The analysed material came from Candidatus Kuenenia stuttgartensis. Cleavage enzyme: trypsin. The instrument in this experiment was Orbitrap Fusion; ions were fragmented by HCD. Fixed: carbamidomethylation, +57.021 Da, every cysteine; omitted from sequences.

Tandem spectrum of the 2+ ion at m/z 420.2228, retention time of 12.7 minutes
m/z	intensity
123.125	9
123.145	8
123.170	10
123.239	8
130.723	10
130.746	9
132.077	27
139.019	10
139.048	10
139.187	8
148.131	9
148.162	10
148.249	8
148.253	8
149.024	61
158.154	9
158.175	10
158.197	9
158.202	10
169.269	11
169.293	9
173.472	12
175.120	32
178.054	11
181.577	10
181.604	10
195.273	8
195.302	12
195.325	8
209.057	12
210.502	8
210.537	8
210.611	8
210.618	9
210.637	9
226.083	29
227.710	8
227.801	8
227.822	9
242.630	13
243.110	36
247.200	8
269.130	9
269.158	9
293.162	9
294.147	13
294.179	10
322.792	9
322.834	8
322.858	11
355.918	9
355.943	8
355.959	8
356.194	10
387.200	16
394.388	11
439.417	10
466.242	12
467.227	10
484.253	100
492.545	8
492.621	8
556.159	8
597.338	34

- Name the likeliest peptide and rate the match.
  #1 NQLPPDR (95%)

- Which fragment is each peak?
  y1 = 175.120, b2-NH3 = 226.083, y4 2+ = 242.630, b2 = 243.110, b3 = 356.194, y3 = 387.200, y4-H2O = 466.242, y4-NH3 = 467.227, y4 = 484.253, y5 = 597.338

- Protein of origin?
  peptidylprolyl isomerase (surA, Q1PW67, Kuenenia stuttgartiensis), residues 77 to 83; number of other genes with the same peptide: 1.